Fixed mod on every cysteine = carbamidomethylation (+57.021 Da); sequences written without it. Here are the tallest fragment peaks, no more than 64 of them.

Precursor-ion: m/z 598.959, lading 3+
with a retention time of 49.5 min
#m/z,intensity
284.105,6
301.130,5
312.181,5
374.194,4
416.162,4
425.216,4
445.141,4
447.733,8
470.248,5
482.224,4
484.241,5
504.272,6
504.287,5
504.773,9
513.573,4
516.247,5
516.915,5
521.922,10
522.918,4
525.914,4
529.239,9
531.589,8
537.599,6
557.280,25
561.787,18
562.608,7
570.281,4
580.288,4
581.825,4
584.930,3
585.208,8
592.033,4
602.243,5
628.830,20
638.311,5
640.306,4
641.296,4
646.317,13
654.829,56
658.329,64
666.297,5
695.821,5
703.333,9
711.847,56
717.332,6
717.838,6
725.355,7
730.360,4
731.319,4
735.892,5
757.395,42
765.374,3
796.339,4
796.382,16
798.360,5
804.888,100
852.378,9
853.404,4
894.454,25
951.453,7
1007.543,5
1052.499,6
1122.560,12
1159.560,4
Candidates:
1. SVWNWDLHVTSSAHR: confident, 99%
Modifications: none
Calculated monoisotopic mass: 1793.8598 Da
Matched intensity: 67%
Neutral mass: 1793.855 Da
Peak annotations:
301.130 WN internal
312.181 y2
425.216 HVTS internal
447.733 y8(2+)
470.248 y4
504.272 y9(2+)
529.239 NWDL internal
557.280 y5
561.787 y10(2+)
641.296 y6-17
646.317 y11-17(2+)
654.829 y11(2+)
658.329 y6
703.333 y12-17(2+)
711.847 y12(2+)
757.395 y7
796.382 y13-17(2+)
804.888 y13(2+)
894.454 y8
1007.543 y9
1122.560 y10

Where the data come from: The sample was taken from Adineta vaga. Recorded for this sample: material: whole animal soluble protein extract. Cleaved with trypsin. Spectrometer: timsTOF Pro.